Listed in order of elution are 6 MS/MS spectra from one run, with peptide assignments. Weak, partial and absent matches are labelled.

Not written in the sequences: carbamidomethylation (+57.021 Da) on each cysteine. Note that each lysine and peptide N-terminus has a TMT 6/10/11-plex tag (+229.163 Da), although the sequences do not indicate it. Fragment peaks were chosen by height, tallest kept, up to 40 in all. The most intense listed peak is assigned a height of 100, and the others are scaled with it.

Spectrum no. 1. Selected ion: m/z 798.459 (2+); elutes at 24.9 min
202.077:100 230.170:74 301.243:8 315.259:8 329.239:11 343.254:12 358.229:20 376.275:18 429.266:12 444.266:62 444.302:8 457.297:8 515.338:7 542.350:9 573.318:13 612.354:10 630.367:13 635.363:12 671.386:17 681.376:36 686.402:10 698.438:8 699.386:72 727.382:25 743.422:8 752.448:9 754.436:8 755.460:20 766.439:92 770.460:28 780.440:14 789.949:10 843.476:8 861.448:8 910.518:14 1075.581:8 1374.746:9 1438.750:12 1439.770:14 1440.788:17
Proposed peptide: GATNIGVTYNK
Chance of being right: 85%
Matched intensity: 20%; Cleavages seen: 6 of 10; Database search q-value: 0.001; Order not shown by the fragments: G1-A2, T3-N4, T8-N10
Ions assigned:
ion	m/z
whole tag	230.170
b2	358.229
y1	376.275
b4	573.318
b5	686.402
b6	743.422
y4	754.436
prec-NH3++	789.949
y6	910.518

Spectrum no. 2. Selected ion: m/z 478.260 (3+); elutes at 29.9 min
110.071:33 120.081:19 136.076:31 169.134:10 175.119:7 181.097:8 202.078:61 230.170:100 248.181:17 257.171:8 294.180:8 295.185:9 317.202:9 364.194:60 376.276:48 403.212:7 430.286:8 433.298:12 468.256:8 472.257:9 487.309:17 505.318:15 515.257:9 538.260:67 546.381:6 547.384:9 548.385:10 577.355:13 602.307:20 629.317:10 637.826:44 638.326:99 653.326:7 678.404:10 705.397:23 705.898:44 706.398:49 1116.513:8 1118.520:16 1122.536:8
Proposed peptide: SLFEAEEK and a sodium ion in place of a proton (+21.982 Da), position not fixed by the fragments
Chance of being right: 90%
Ions assigned:
ion	m/z
immonium F	120.081
whole tag	230.170
b1	317.202
y4++	364.194
y1	376.276
b2	430.286
prec-H2O+++	472.257
y2-H2O	487.309
y2	505.318
b3	577.355
y3-H2O	638.326
a4	678.404
b4	706.398

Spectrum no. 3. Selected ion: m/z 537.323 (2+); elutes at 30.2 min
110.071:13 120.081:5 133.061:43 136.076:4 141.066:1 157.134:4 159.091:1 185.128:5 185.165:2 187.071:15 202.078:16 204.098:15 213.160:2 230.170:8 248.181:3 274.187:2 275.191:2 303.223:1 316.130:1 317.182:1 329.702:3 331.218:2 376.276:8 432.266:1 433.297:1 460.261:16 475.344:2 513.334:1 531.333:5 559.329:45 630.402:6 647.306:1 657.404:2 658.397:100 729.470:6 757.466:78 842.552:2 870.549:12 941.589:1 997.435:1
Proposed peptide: TEVVVLAN
Chance of being right: 99%
Matched intensity: 85%; Cleavages seen: 7 of 7; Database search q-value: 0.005; Order not shown by the fragments: none
Ions assigned:
ion	m/z
y1	133.061
internal LA-CO	157.134
internal LA	185.128
internal VL-CO	185.165
y2-NH3	187.071
y2	204.098
internal VL	213.160
whole tag	230.170
a1	303.223
y3	317.182
b1	331.218
a2	432.266
b2	460.261
a3	531.333
b3	559.329
a4	630.402
b4	658.397
a5	729.470
b5	757.466
a6	842.552
b6	870.549
b7	941.589

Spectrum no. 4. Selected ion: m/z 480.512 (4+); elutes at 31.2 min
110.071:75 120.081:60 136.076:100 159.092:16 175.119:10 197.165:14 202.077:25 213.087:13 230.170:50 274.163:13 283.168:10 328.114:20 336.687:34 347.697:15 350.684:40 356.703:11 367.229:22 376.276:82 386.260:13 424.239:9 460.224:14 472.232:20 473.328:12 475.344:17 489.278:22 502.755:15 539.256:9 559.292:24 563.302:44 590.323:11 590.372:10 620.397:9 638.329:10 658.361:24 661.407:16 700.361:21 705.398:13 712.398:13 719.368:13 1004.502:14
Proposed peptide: HPTFYEIPN(deam)DVK
Chance of being right: 99%
Matched intensity: 60%; Cleavages seen: 9 of 11; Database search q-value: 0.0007; Order not shown by the fragments: P2-T3, Y5-E6
Ions assigned:
ion	m/z
immonium H	110.071
immonium F	120.081
immonium Y	136.076
internal PN(deam)	213.087
whole tag	230.170
b3-H2O++	274.163
b3++	283.168
internal PN(deam)D	328.114
b4-H2O++	347.697
b4++	356.703
b1	367.229
y1	376.276
y2	475.344
b6++	502.755
b7++	559.292
y3	590.372
y4	705.398
b4	712.398
b6	1004.502

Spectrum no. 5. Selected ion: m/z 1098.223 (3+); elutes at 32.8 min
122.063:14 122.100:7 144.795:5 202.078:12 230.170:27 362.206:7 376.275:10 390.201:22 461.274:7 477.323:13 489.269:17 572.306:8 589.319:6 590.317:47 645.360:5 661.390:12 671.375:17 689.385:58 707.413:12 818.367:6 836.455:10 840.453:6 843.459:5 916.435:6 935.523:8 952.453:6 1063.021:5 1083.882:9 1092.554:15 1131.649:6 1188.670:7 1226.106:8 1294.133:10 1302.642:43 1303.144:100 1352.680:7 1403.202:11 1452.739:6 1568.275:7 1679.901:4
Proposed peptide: no reliable match

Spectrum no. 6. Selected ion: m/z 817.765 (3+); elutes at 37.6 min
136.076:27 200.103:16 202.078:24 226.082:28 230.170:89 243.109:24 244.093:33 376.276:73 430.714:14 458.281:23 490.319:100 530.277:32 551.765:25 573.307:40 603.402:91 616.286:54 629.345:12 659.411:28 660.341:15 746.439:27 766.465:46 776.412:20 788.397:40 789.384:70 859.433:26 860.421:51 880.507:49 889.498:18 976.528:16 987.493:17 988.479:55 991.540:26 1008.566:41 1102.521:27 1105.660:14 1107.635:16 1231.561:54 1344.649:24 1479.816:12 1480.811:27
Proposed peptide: LDN(deam)SEAQNELVQNYLNK
Chance of being right: 99%
Matched intensity: 72%; Cleavages seen: 15 of 16; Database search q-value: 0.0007; Order not shown by the fragments: L1-D2
Ions assigned:
ion	m/z
immonium Y	136.076
internal AQ	200.103
internal NE-H2O	226.082
whole tag	230.170
internal QN	243.109
internal NE	244.093
y1	376.276
b2	458.281
y2	490.319
b3	573.307
y3	603.402
b4	660.341
y4	766.465
b5	789.384
b6	860.421
y5	880.507
b7	988.479
y6-NH3	991.540
y6	1008.566
b8	1102.521
y7	1107.635
b9	1231.561
b10	1344.649

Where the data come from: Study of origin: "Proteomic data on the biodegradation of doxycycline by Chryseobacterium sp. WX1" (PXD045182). The sample is from Chryseobacterium sp. P567. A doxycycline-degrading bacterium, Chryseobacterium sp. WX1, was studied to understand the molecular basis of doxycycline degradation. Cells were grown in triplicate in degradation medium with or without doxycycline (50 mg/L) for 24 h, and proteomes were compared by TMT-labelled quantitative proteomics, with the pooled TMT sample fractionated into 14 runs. The sample: strain: WX1; material: cells; time: 24 h; medium: doxycycline degradation medium. The enzyme used for digestion was trypsin. MS2 spectra: HCD, acquired on Orbitrap Exploris 480.